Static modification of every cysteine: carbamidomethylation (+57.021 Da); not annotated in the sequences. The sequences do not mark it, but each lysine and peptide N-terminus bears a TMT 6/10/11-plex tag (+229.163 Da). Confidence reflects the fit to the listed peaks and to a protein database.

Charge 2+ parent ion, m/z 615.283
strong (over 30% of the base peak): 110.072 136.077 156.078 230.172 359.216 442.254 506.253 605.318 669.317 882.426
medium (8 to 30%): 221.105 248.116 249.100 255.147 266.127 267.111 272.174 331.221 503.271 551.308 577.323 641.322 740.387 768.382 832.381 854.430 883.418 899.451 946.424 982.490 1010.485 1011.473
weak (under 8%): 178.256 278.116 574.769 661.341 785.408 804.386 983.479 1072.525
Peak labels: imm H at 110.072, imm Y at 136.077, y1 at 156.078, whole tag at 230.172, y2-18 at 266.127, y2-17 at 267.111, YN internal at 278.116, a1 at 331.221, b1 at 359.216, b2-64 at 442.254, b2 at 506.253, b3-64 at 605.318, a3 at 641.322, b3 at 669.317, b4-64 at 768.382, a4 at 804.386, b4 at 832.381, b5-64 at 882.426, b5 at 946.424, b6-64 at 1010.485
Suggested sequence: EM[+15.9949]YYNQH
Probability correct: 99%
Modified residues: oxidation on M2 | Formula: C51[13C]4H77N12[15N]O17S | Observed mass: 1228.551 Da | Peptide ends: one end was not made by the enzyme

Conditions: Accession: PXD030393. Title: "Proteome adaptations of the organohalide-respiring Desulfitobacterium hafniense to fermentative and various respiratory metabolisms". Sample from Desulfitobacterium hafniense DCB-2. The sample: strain: DCB-2; material: cells; extract: OFF-Gel peptide fraction; fraction: 05. Protease used: trypsin. Spectra from Orbitrap Fusion Lumos, fragmentation method HCD.